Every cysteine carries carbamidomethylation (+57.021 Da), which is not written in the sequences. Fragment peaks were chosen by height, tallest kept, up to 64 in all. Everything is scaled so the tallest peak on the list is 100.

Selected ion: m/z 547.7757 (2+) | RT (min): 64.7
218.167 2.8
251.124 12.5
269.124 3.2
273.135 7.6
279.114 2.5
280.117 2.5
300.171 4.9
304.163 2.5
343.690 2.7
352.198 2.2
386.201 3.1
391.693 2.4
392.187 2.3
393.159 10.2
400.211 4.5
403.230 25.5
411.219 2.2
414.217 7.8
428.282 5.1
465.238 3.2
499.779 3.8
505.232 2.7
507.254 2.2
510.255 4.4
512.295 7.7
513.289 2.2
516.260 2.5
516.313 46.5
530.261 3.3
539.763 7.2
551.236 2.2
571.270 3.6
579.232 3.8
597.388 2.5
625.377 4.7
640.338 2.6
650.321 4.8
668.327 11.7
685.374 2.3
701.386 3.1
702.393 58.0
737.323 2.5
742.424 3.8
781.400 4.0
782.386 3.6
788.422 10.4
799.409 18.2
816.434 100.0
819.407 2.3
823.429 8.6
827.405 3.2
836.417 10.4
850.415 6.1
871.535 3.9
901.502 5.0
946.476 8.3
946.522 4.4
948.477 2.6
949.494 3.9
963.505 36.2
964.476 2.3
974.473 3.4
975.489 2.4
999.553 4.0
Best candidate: MFNWLVER - 0.99
PTMs: none; Observed mass: 1093.537 Da
Explained peaks: 304.16 [y2], 403.23 [y3], 516.31 [y4], 702.39 [y5], 816.43 [y6], 963.51 [y7], 279.11 [b2], 393.16 [b3], 579.23 [b4], 386.20 [y3-NH3], 685.37 [y5-NH3], 799.41 [y6-NH3], 400.21 [y6-NH3++], 946.48 [y7-NH3], 251.12 [a2], 300.17 [WL internal]
Probably co-isolated: LRNQIAGFITHLMK [z=3] - 512.30 [b4], 625.38 [b5], 742.42 [y6], 946.52 [y8]

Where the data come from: Source organism: Adineta vaga. Recorded for this sample: material: whole animal soluble protein extract. Peptides were produced with trypsin as the protease. Run on timsTOF Pro.